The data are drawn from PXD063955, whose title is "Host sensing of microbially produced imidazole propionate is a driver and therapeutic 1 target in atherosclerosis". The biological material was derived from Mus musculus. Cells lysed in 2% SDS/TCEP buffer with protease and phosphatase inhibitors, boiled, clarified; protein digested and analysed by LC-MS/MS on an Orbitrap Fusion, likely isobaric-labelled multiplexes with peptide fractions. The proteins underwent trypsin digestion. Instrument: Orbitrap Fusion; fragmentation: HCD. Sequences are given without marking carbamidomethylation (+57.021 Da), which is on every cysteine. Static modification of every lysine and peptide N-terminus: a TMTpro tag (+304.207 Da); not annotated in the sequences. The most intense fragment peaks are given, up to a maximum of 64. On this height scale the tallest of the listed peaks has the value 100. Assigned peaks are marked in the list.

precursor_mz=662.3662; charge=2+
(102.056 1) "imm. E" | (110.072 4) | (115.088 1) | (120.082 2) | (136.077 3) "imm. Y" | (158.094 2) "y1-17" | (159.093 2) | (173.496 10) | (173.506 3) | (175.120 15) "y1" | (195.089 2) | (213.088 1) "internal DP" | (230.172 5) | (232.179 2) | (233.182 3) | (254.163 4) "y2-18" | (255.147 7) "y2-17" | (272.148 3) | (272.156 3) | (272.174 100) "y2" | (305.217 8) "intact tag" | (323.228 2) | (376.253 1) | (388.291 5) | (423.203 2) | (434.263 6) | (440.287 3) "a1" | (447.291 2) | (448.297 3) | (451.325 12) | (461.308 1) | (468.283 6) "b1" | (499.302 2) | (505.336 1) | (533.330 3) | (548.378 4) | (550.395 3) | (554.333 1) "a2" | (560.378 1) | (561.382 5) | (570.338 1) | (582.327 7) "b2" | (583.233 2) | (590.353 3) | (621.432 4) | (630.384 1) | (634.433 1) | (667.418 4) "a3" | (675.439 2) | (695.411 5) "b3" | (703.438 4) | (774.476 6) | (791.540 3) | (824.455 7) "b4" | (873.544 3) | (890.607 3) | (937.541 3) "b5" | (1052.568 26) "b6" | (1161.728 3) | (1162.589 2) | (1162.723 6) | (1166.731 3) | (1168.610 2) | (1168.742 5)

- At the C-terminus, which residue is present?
  Arginine, symbol R.

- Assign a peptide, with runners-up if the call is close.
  {"YNIELDPR": 0.99}
Another precursor seems to contribute: EVGLAVK/2 at m/z 662.43, with 451.325 = y1 | 533.330 = b2 | 550.395 = y2 | 590.353 = b3 | 621.432 = y3 | 703.438 = b4 | 774.476 = b5 | 791.540 = y5 | 873.544 = b6 | 890.607 = y6